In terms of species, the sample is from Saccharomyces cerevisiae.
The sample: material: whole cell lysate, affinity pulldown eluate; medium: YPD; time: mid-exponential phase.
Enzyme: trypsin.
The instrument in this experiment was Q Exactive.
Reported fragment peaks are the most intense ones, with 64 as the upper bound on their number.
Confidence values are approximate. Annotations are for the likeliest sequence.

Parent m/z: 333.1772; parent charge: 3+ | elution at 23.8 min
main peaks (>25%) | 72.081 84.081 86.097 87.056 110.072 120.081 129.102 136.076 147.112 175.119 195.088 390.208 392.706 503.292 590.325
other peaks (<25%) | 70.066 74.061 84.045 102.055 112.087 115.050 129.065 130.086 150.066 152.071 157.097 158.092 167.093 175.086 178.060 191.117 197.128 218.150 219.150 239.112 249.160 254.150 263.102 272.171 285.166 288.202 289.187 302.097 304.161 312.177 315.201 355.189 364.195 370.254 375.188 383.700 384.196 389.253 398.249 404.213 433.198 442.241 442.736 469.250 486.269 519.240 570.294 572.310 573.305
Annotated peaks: 72.081 is immonium V | 129.102 is int GV-CO | 86.097 is immonium L/I | 590.325 is y5 | 195.088 is int GH | 392.706 is y7²⁺ | 175.119 is y1 | 110.072 is immonium H | 503.292 is y4 | 87.056 is a2 | 383.700 is y7-H2O²⁺ | 115.050 is b2 | 364.195 is y6²⁺ | 167.093 is int GH-CO | 384.196 is y7-NH3²⁺ | 355.189 is y6-H2O²⁺ | 74.061 is immonium T | 288.202 is y2 | 158.092 is y1-NH3 | 572.310 is y5-H2O | 157.097 is int GV | 389.253 is y3 | 239.112 is b6-H2O²⁺ | 442.241 is y8²⁺ | 112.087 is immonium R-NH3 | 486.269 is y4-NH3
Peptide: GGVGHSNTLR
Confidence in the match: 0.99
Error: -0.3 ppm
Explained intensity: 62%
Bond coverage: 8 of 9
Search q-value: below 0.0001
Protein match: Pyruvate kinase 2 (PYK2, P52489)
Neutral mass: 996.510 Da
Residues whose order the peaks leave open: none